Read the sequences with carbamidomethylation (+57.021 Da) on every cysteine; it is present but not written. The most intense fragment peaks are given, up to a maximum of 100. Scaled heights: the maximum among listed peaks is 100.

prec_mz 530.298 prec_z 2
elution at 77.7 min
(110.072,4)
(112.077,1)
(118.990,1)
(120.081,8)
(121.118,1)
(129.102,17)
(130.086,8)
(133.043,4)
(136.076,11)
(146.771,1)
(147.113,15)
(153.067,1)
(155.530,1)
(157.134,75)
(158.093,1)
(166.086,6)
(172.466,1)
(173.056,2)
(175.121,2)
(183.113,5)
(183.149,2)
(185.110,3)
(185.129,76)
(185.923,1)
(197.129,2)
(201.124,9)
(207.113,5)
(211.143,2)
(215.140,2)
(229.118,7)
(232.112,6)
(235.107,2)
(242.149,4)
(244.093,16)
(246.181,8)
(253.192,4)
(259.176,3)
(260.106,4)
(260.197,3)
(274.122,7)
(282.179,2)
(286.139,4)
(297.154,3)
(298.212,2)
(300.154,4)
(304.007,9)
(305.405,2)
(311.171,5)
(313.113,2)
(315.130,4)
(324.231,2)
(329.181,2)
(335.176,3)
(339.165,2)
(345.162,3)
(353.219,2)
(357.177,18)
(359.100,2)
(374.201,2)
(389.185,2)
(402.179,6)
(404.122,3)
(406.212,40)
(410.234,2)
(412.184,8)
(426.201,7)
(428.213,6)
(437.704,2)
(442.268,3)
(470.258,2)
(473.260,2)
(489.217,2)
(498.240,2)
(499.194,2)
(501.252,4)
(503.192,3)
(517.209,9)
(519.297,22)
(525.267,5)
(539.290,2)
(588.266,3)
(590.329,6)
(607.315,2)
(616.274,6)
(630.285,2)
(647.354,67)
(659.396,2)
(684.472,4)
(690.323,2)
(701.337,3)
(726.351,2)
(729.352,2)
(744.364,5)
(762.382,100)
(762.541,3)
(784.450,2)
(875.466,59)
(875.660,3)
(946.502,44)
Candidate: IAIDGALCVK
Posterior probability: 0.99
Next best: none close
Modified residues: only the fixed ones | Molecular formula: C46H82N12O14S | Monoisotopic mass: 1058.5794 Da | Share of listed intensity explained: 75% | Cleavages seen: 9 of 9 | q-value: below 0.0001 | Protein's organism: Helicobacter cinaedi
Interpreted peaks: 129.102 y1-H2O, 130.086 y1-NH3, 133.043 immonium C(cam), 147.113 y1, 157.134 a2, 173.056 internal DG, 185.129 b2, 201.124 internal ID-CO, 229.118 internal ID, 232.112 internal CV-CO, 242.149 internal GAL, 244.093 internal DGA, 246.181 y2, 260.106 internal CV, 274.122 internal LC, 286.139 internal IDG, 298.212 b3, 300.154 internal AID, 357.177 internal AIDG, 389.185 y3-NH3, 402.179 internal GALC, 406.212 y3, 442.268 a5, 470.258 b5, 519.297 y4, 590.329 y5, 647.354 y6, 744.364 y7-H2O, 762.382 y7, 875.466 y8, 946.502 y9

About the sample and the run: Sample origin: Helicobacter cinaedi CCUG 18818 = ATCC BAA-847. Proteome of Helicobacter cinaedi strain BAA-847 was profiled under standard culture conditions and after 24 h infection of M1-type macrophages derived from donor blood, to find proteins linked to pathogenicity and foam cell formation. Recorded for this sample: strain: ATCC BAA-847. The protease used was trypsin. Instrument = Q Exactive HF.